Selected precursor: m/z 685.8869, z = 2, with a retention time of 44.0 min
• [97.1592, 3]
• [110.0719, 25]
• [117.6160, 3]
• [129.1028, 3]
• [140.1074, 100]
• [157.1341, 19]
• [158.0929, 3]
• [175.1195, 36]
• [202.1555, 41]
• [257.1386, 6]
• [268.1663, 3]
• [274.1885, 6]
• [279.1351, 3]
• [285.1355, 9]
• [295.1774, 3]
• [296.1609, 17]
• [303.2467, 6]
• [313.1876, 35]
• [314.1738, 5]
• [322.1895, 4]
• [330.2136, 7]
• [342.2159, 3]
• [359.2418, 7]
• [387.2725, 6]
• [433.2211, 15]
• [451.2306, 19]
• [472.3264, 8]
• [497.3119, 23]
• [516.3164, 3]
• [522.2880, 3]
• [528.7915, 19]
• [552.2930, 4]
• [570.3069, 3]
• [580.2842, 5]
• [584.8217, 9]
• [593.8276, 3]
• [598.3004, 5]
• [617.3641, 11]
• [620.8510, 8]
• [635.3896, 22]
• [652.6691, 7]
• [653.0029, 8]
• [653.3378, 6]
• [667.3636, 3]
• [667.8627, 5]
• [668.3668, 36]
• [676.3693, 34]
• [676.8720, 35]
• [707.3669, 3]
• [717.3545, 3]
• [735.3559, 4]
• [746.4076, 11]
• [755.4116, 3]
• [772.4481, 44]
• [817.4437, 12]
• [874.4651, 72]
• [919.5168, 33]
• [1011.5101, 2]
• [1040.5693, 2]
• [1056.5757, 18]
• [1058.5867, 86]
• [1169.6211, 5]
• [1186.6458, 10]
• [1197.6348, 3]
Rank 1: K[Propionyl]QK[Propionyl]GAETELVR
Chance of being right: 0.85
Calculated mass: 1369.7565 Da; Intensity explained: 39%; Backbone bonds with an ion: 10 of 10; Protein match: 28S rRNA (cytosine(4447)-C(5))-methyltransferase (NOP2, P46087); Measured neutral mass: 1369.759 Da; Order taken from the database: none
Labelled peaks:
• [97.1592, 3] <unknown>
• [110.0719, 25] <unknown>
• [117.6160, 3] <unknown>
• [129.1028, 3] <unknown>
• [140.1074, 100] <unknown>
• [157.1341, 19] <a1>
• [158.0929, 3] <y1-NH3>
• [175.1195, 36] <y1>
• [202.1555, 41] <unknown>
• [257.1386, 6] <unknown>
• [268.1663, 3] <unknown>
• [274.1885, 6] <y2>
• [279.1351, 3] <unknown>
• [285.1355, 9] <unknown>
• [295.1774, 3] <b2-H2O>
• [296.1609, 17] <b2-NH3>
• [303.2467, 6] <unknown>
• [313.1876, 35] <b2>
• [314.1738, 5] <unknown>
• [322.1895, 4] <unknown>
• [330.2136, 7] <unknown>
• [342.2159, 3] <unknown>
• [359.2418, 7] <unknown>
• [387.2725, 6] <y3>
• [433.2211, 15] <unknown>
• [451.2306, 19] <unknown>
• [472.3264, 8] <unknown>
• [497.3119, 23] <b3>
• [516.3164, 3] <y4>
• [522.2880, 3] <unknown>
• [528.7915, 19] <unknown>
• [552.2930, 4] <unknown>
• [570.3069, 3] <unknown>
• [580.2842, 5] <unknown>
• [584.8217, 9] <y10-H2O^2>
• [593.8276, 3] <y10^2>
• [598.3004, 5] <unknown>
• [617.3641, 11] <y5>
• [620.8510, 8] <unknown>
• [635.3896, 22] <unknown>
• [652.6691, 7] <unknown>
• [653.0029, 8] <unknown>
• [653.3378, 6] <unknown>
• [667.3636, 3] <unknown>
• [667.8627, 5] <unknown>
• [668.3668, 36] <unknown>
• [676.3693, 34] <unknown>
• [676.8720, 35] <unknown>
• [707.3669, 3] <unknown>
• [717.3545, 3] <unknown>
• [735.3559, 4] <unknown>
• [746.4076, 11] <y6>
• [755.4116, 3] <unknown>
• [772.4481, 44] <unknown>
• [817.4437, 12] <y7>
• [874.4651, 72] <y8>
• [919.5168, 33] <unknown>
• [1011.5101, 2] <unknown>
• [1040.5693, 2] <y9-H2O>
• [1056.5757, 18] <unknown>
• [1058.5867, 86] <y9>
• [1169.6211, 5] <y10-NH3>
• [1186.6458, 10] <y10>
• [1197.6348, 3] <unknown>

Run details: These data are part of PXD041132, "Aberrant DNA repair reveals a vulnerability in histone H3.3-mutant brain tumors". The origin of the sample is Homo sapiens. The proteins had been digested by trypsin. Fragmentation by HCD; spectra measured on Q Exactive HF.